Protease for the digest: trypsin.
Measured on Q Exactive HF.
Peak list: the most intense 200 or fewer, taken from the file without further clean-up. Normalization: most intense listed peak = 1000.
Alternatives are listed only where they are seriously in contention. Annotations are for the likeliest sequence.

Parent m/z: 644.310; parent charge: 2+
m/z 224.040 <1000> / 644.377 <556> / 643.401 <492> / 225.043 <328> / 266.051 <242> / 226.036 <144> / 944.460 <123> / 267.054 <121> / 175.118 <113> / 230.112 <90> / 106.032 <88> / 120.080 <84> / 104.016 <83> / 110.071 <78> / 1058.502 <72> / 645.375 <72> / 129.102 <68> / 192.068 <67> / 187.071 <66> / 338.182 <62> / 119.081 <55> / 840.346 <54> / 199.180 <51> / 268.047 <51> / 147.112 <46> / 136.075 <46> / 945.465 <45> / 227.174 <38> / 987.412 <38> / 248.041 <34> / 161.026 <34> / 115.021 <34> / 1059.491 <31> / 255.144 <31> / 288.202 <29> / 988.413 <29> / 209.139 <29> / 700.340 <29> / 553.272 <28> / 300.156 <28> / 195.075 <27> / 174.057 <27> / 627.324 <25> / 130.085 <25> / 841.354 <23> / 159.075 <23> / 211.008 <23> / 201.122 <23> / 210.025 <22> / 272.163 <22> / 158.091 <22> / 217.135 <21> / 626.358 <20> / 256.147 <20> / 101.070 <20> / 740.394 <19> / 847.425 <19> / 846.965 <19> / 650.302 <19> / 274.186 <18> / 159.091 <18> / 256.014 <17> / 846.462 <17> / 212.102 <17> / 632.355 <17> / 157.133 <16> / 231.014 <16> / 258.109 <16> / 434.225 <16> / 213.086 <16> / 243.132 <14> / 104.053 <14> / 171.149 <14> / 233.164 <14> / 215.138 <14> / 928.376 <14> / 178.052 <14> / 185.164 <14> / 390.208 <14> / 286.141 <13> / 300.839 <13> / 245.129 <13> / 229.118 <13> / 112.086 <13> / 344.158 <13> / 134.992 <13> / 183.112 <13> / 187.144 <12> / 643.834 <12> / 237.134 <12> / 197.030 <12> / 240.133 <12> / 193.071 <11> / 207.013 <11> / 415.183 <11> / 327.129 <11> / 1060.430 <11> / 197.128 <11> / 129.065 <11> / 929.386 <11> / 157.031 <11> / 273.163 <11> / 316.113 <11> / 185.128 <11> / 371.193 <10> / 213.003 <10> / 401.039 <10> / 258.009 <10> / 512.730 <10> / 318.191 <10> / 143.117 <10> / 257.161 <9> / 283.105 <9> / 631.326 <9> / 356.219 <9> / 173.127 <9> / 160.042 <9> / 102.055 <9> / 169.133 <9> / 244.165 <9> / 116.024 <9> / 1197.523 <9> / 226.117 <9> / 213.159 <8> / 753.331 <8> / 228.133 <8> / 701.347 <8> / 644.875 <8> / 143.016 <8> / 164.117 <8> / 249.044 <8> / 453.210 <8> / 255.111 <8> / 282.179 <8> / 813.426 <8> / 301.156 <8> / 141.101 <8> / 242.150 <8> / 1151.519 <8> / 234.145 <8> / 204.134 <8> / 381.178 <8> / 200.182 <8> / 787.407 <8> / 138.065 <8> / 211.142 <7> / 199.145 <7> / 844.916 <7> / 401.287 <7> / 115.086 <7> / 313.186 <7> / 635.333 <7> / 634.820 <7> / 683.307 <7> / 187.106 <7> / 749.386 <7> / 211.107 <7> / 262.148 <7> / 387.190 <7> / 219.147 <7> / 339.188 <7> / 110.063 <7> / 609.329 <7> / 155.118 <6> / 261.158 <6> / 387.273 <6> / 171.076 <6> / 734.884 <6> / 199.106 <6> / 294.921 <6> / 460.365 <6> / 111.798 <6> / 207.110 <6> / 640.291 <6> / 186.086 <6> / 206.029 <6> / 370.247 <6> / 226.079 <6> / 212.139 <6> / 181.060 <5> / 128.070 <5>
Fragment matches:
mz,ion
944.460,y7
175.118,y1
230.112,b2
120.080,imm F
1058.502,y8
136.075,imm Y
945.465,y7+i
700.340,y5
553.272,y4
158.091,y1-17
101.070,imm Q
212.102,b2-18
213.086,b2-17
390.208,y3
112.086,imm R-17
344.158,b3
327.129,b3-17
701.347,y5+i
683.307,y5-17
262.148,y2
Candidates, best first:
* TQNPFFYQSR (high, 99%)
Calculated mass: 1286.6044 Da; Share of listed intensity explained: 12%; Bond coverage: 7 of 9; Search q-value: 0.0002; Precursor neutral mass: 1286.605 Da